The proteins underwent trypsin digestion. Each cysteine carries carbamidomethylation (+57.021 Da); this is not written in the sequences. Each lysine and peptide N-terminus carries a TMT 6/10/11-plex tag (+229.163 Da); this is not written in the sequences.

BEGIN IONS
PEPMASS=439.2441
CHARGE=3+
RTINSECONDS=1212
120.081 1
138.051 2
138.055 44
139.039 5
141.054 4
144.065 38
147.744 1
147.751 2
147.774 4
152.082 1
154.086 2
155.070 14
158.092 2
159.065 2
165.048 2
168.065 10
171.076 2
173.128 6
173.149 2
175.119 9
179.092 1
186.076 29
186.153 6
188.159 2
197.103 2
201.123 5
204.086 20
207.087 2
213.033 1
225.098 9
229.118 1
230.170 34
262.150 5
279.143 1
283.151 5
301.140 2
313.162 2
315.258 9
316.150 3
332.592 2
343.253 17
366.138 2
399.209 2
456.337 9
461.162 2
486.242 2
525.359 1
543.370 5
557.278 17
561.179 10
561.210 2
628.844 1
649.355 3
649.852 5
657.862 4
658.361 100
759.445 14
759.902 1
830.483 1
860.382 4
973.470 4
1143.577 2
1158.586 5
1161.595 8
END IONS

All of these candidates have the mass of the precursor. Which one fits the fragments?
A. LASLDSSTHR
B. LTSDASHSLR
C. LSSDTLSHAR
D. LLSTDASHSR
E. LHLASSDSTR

D fits best. For the b and y ions, the match counts are 3 for A, 3 for B, 3 for C, 13 for D and 3 for E.

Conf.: 0.99
Ion assignments:
* 158.092 = y1-NH3
* 175.119 = y1
* 230.170 = whole tag
* 262.150 = y2
* 279.143 = y5++
* 315.258 = a1
* 343.253 = b1
* 399.209 = y3
* 456.337 = b2
* 486.242 = y4
* 525.359 = b3-H2O
* 543.370 = b3
* 557.278 = y5
* 658.361 = precursor++
* 759.445 = b5
* 830.483 = b6
* 860.382 = y8
* 973.470 = y9